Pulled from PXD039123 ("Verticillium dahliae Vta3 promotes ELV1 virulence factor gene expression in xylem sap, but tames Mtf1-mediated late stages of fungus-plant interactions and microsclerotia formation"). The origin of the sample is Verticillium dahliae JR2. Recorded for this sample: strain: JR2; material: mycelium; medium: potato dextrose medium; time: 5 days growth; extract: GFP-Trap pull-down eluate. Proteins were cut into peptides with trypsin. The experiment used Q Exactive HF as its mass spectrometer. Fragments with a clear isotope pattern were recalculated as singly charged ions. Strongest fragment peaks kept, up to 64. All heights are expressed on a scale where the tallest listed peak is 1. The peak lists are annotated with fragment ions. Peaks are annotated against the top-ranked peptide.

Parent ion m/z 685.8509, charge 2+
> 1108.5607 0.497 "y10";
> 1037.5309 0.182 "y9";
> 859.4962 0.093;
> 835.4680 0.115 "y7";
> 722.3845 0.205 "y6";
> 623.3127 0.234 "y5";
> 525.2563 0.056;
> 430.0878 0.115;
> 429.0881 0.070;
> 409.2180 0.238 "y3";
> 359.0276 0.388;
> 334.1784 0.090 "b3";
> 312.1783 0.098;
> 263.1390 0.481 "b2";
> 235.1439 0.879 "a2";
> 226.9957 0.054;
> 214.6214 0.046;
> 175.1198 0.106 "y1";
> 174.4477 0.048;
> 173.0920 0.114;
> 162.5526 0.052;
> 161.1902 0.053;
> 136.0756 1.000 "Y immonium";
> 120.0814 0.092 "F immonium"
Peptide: VYASDLVVDSFR
How sure: very strong, 99%
Chemical formula: C62H95N15O20 | Monoisotopic mass: 1369.6878 Da | Explained intensity: 78% | Backbone bonds with an ion: 7 of 11 | Neutral mass: 1369.687 Da | Stretches of unproven order: V1-Y2, S4-D5, V8-D9, S10-F11